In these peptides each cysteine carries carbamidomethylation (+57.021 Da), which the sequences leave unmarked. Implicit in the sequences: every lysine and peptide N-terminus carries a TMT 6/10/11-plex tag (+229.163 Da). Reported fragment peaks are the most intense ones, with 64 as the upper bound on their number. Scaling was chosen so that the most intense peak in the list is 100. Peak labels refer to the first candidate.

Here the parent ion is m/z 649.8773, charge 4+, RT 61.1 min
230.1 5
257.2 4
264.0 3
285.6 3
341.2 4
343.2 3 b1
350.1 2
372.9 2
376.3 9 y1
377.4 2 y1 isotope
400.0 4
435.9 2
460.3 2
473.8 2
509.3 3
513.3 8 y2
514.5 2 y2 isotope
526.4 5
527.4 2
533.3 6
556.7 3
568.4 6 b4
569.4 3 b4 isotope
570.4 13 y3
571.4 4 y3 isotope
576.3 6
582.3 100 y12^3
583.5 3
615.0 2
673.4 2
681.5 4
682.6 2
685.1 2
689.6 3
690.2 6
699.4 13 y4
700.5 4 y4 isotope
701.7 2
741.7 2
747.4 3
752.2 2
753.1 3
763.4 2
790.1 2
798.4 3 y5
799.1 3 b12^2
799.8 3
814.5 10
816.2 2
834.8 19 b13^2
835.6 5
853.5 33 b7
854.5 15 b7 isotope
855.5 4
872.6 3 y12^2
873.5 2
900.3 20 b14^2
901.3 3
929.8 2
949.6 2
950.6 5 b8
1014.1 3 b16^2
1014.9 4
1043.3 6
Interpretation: IGPALGDPAKFAAMVEGHK
Reliability: 99%
Calculated mass: 2595.4815 Da
Precursor error: -0.6 ppm
Bonds covered: 11 of 18
Source protein: ABM domain-containing protein (PCAL00307_LOCUS11708, A0A6S8UZZ7)
Residues: 186-204
Taxon: Pelagomonas calceolata

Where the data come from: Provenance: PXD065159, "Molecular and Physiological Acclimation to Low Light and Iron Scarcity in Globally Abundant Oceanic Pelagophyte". organism=Pelagomonas calceolata. Recorded for this sample: strain: CCMP1756; material: cells; medium: Aquil synthetic seawater; mixed conditions: iron replete, deplete and resupply at high and low light, day and night, plus pooled reference; fraction: 9. enzyme=trypsin. Instrument: LTQ Orbitrap Velos; fragmentation: CID. The fragment scans are low resolution (about ±0.5 m/z).